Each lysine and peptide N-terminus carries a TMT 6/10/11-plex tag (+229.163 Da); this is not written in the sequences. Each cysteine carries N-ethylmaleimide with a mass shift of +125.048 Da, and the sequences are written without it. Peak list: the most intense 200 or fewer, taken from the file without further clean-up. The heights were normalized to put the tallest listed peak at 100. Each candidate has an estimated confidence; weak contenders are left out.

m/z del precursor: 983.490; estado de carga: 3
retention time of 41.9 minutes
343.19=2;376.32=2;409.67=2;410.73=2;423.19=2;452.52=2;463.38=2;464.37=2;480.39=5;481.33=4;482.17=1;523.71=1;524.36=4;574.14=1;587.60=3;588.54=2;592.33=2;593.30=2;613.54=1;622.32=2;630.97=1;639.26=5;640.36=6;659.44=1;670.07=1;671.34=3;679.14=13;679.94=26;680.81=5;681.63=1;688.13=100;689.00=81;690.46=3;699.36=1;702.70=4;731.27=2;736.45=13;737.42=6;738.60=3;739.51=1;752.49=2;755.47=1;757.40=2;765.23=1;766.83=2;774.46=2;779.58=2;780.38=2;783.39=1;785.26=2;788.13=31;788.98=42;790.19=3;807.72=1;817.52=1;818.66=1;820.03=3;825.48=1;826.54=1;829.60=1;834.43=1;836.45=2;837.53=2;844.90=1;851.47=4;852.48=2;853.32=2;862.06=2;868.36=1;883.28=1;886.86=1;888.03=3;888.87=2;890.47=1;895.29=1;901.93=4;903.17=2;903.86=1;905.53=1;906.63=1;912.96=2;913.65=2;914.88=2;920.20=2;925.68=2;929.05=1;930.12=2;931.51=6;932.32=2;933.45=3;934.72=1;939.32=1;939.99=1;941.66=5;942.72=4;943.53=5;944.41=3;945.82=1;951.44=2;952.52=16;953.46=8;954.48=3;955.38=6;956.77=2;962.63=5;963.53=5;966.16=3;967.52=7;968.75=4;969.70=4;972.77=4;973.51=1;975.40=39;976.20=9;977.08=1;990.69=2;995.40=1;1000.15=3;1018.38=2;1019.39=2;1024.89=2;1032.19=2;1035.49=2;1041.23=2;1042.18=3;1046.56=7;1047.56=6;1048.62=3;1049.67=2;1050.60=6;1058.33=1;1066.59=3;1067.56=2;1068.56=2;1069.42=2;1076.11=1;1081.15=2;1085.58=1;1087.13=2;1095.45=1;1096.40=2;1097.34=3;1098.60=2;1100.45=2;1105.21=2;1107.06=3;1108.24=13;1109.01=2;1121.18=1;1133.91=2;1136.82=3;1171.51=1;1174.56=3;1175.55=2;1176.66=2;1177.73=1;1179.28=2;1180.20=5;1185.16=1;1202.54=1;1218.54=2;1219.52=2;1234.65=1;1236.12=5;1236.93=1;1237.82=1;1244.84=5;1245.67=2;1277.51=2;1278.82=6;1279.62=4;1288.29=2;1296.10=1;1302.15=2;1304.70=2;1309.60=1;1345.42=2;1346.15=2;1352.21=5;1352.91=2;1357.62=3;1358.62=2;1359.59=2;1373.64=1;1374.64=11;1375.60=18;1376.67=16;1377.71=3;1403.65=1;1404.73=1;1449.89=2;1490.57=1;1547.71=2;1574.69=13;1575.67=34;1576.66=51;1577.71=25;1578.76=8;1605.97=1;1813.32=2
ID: IHPLQIDQCGDPPNNTDGSESK - 99%
Formula: C119[13C]8H200N32[15N]2O44S | Calculated mass: 2947.4387 Da | Share of listed intensity explained: 25% | Bond coverage: 10 of 21 | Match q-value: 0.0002
Fragment annotation: y2 (463.38), b2 (480.39), y4 or y11-H2O++ (679.14), y11++ (688.13), b4 (690.46), y5 (736.45), y5 isotope (737.42), b11++ (788.13), y6 (851.47), y6 isotope (852.48), y14++ (888.03), b6 (931.51), b6 isotope (932.32), y7 (952.52), y7 isotope (953.46), b7 (1046.56), b17++ (1107.06), b8 (1174.56), b8 isotope (1175.55), y11 (1374.64), b11 (1574.69)

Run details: The biological source of the sample is Mus musculus. The protease used was trypsin. Instrument and fragmentation method: LTQ Orbitrap Velos, CID. Fragment m/z values are accurate only to about 0.5.